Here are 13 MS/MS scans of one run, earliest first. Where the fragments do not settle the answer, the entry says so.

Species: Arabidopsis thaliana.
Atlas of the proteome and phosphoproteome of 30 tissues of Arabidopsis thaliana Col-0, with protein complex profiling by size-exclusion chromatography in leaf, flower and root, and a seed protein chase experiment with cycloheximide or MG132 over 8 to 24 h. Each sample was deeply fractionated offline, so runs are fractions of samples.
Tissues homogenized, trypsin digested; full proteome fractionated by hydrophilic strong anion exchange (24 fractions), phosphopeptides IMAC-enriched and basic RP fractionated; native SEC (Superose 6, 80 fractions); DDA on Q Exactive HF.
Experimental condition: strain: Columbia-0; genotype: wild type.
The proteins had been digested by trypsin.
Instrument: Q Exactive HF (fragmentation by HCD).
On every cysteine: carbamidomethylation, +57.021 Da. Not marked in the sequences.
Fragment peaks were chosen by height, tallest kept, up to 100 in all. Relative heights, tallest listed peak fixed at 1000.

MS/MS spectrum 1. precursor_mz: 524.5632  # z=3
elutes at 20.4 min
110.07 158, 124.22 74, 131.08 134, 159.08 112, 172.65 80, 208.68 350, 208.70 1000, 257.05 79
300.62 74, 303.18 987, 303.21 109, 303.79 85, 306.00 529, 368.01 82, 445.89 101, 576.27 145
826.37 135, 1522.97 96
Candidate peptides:
1) GTM(ox)TTTHSYTGDQR - 0.90
Modifications: oxidation on M3 | Monoisotopic mass: 1570.6682 Da | Precursor mass error: -0.3 ppm | Residues whose order the peaks leave open: G1-T2, M3-H7, S8-Y9, T10-D12, Q13-R14
Annotated peaks:
y2: 303.18
y5: 576.27
y7: 826.37
b2: 159.08
a2: 131.08
imm. H: 110.07

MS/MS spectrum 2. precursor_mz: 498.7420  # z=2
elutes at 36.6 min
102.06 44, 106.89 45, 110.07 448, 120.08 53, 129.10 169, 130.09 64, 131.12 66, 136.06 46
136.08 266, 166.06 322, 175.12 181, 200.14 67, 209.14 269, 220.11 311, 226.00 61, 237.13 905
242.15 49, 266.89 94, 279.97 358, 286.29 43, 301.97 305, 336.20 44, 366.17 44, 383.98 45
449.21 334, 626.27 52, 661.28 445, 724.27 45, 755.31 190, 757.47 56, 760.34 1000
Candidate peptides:
1) VHVCYYR - 0.75
Annotated peaks:
y1: 175.12
y4: 661.28
y5: 760.34
y6^2: 449.21
b2: 237.13
b3: 336.20
a2: 209.14
imm. H: 110.07
imm. Y: 136.08

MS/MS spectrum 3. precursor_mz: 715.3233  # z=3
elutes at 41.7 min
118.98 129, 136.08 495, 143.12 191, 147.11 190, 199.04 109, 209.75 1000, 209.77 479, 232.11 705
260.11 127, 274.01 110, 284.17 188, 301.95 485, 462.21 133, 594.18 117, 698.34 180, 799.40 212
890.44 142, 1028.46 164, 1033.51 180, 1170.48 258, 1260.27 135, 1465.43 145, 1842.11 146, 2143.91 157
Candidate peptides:
1) HGESEGNLDTAAYTTTPDHK - 0.90
Modifications: none | Monoisotopic mass: 2142.9454 Da | Precursor mass error: +1.2 ppm | Residues whose order the peaks leave open: H1-A11, A12-Y13, T15-D18
Annotated peaks:
y1: 147.11
y2: 284.17
y6: 698.34
y7: 799.40
y9: 1033.51
imm. Y: 136.08

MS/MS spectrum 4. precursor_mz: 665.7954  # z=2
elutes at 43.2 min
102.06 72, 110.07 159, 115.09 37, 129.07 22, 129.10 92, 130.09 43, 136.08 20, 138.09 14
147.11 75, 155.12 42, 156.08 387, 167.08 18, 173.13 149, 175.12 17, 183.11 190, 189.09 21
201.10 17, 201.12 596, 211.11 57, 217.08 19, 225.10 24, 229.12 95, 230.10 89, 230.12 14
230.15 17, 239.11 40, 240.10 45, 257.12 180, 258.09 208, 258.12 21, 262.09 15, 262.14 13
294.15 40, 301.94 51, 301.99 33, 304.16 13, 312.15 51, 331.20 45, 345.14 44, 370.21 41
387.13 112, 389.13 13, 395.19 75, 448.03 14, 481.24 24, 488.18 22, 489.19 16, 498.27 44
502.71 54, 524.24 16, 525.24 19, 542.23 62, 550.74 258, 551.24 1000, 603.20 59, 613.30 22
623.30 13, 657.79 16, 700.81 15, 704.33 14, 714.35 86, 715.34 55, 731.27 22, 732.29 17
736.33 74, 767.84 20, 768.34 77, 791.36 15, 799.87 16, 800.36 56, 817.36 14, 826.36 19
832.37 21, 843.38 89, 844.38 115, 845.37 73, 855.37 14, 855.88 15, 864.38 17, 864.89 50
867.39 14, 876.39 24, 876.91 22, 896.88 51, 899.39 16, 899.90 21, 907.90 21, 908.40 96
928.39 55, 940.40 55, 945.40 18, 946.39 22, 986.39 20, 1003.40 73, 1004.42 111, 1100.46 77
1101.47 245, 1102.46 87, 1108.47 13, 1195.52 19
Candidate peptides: no reliable match

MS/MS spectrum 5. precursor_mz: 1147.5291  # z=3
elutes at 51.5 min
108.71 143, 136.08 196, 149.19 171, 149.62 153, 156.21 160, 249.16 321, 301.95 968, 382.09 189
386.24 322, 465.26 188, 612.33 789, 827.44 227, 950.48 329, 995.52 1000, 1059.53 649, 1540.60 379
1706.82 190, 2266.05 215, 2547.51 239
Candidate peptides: not identified

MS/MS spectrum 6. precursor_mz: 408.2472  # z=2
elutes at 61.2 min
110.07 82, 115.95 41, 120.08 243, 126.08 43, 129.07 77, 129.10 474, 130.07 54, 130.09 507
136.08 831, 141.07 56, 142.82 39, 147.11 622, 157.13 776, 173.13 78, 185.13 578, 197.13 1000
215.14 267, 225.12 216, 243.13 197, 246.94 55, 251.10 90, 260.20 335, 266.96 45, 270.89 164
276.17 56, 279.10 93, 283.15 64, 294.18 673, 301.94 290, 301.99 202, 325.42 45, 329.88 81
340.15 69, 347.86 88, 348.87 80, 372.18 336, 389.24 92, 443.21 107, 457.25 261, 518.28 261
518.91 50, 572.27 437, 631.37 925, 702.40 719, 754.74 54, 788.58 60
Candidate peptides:
1) LALEEIK - 0.95
Modifications: none | Monoisotopic mass: 814.4800 Da | Precursor mass error: -0.2 ppm | Residues whose order the peaks leave open: none
Annotated peaks:
y1: 147.11
y2: 260.20
y3: 389.24
y4: 518.28
y5: 631.37
y6: 702.40
b2: 185.13
y1-H2O: 129.10
y1-NH3: 130.09
a2: 157.13
int(LE-CO): 215.14
int(LE-H2O): 225.12
int(LE): 243.13
int(LEE): 372.18
int(ALEE): 443.21

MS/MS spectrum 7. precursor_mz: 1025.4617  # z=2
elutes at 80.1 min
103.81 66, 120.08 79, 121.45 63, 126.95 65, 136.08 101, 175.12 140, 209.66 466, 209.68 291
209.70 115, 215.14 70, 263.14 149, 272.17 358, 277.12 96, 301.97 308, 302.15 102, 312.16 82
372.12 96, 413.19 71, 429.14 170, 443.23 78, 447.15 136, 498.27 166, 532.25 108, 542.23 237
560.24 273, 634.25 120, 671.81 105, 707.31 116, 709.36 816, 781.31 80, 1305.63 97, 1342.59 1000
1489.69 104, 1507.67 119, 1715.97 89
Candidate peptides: no confident match

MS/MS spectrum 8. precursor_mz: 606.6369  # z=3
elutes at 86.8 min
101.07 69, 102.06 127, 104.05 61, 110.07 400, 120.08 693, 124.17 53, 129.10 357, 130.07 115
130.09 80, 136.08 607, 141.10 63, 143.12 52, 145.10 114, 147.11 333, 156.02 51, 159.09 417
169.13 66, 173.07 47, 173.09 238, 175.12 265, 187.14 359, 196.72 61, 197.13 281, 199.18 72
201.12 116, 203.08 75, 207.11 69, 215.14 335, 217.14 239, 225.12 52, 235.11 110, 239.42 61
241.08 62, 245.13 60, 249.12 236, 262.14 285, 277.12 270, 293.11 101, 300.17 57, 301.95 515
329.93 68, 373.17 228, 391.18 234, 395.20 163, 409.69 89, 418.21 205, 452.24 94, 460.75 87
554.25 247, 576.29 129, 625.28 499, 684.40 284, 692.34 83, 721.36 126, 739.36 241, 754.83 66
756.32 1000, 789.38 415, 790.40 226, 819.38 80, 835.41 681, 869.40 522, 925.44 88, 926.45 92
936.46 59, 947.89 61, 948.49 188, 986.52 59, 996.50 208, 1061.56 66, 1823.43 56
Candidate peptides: unassigned

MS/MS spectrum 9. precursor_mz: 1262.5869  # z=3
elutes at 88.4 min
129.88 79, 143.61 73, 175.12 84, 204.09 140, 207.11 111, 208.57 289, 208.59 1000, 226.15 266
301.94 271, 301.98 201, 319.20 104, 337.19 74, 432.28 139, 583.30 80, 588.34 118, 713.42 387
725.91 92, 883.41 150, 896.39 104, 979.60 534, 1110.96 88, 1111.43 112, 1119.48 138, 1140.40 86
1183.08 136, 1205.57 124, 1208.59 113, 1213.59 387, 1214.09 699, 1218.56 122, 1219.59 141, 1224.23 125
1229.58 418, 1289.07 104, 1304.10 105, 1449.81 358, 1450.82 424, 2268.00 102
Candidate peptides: no peptide assigned

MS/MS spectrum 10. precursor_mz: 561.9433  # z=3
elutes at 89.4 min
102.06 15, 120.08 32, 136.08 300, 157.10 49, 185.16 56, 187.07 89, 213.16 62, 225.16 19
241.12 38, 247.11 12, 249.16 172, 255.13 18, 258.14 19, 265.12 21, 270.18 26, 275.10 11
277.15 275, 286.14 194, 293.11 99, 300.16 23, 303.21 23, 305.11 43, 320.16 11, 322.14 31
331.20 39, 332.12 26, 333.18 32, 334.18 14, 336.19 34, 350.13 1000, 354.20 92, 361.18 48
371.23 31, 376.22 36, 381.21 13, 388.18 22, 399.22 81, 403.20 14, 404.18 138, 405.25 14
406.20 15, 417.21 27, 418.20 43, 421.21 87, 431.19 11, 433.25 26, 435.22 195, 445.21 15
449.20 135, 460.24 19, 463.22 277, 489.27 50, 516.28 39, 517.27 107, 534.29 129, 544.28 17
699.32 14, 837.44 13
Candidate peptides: unknown

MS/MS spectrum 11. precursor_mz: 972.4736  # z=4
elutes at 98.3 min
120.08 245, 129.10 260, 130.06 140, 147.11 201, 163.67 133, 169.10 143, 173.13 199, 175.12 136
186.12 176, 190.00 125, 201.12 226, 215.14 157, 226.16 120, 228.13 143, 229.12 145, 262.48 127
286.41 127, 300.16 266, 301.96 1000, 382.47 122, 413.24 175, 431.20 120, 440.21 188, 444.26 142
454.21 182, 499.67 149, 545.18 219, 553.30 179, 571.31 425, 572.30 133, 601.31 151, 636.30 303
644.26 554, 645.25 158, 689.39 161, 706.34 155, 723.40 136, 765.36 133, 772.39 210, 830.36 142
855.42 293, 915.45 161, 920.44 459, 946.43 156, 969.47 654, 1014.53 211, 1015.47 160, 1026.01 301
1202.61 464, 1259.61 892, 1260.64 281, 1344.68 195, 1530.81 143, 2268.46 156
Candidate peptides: none found

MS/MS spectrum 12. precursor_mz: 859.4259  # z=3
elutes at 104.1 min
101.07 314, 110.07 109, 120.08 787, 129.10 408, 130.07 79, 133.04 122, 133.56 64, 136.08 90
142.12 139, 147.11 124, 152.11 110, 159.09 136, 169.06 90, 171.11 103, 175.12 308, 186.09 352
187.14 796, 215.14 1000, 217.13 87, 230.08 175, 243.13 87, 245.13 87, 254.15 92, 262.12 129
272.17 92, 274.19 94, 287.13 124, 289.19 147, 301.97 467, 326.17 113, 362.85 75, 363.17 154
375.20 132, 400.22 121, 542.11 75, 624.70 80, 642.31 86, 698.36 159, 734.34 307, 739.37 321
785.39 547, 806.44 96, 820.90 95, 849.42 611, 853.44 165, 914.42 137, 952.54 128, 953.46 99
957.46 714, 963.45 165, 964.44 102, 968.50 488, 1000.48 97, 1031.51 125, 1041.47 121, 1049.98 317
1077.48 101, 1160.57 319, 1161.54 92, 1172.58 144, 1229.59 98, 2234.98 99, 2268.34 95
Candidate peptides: no confident match

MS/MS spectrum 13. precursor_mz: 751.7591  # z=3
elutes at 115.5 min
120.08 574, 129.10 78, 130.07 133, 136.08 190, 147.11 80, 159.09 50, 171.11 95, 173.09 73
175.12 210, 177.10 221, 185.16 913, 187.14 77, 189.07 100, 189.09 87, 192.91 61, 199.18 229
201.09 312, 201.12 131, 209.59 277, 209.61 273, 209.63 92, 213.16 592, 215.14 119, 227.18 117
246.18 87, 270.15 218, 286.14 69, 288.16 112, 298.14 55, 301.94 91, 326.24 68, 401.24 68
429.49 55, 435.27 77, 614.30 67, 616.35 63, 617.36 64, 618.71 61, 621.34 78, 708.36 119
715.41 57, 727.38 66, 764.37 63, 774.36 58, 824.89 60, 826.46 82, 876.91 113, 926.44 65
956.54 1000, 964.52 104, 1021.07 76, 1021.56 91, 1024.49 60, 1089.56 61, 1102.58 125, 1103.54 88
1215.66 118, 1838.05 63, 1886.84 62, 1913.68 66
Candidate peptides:
1) VIIEEELLVIGVEDVNKDVK - 0.90
Modifications: none | Monoisotopic mass: 2252.2515 Da | Precursor mass error: +1.7 ppm | Residues whose order the peaks leave open: V1-I2, E4-L7, L8-V9, G11-D18
Annotated peaks:
y1: 147.11
y2: 246.18
y10: 1102.58
y11: 1215.66
y17^2: 964.52
y18^2: 1021.07
b2: 213.16
b3: 326.24
b7: 826.46
y1-H2O: 129.10
a2: 185.16
int(GVE): 286.14